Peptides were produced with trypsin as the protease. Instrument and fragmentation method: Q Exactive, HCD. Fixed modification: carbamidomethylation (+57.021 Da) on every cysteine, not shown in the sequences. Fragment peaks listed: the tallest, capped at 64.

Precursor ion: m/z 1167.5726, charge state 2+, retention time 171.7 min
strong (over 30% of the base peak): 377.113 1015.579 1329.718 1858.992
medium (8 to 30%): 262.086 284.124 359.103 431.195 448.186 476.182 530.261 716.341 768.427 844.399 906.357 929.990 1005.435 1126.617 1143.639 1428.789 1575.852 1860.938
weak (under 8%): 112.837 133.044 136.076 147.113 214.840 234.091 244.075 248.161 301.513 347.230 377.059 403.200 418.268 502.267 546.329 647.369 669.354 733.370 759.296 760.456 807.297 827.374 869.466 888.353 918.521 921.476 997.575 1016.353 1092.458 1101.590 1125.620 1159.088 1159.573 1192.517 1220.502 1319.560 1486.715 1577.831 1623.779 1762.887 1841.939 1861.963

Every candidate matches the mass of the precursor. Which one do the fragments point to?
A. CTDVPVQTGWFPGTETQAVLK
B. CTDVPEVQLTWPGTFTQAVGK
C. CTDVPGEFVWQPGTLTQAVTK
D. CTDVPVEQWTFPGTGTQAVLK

Option C, CTDVPGEFVWQPGTLTQAVTK. b and y ions that find a matching peak: 6 for A, 6 for B, 22 for C and 6 for D.

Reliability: very high
Peak identities:
mz,ion
133.04,a1
147.11,y1
234.09,a2
244.08,b2-H2O
248.16,y2
262.09,b2
284.12,int. PGE
347.23,y3
359.10,b3-H2O
377.11,b3
418.27,y4
431.20,int. PGEF
448.19,a4
476.18,b4
530.26,int. PGEFV
546.33,y5
647.37,y6
716.34,int. PGEFVW
759.30,b7
760.46,y7
888.35,b8-H2O
906.36,b8
918.52,y9
921.48,y17-NH3(2+)
929.99,y17(2+)
997.58,y10-H2O
1005.44,b9
1015.58,y10
1125.62,y11-H2O
1126.62,y11-NH3
1143.64,y11
1319.56,b11
1329.72,y12
1428.79,y13
1575.85,y14
1841.94,y17-NH3
1858.99,y17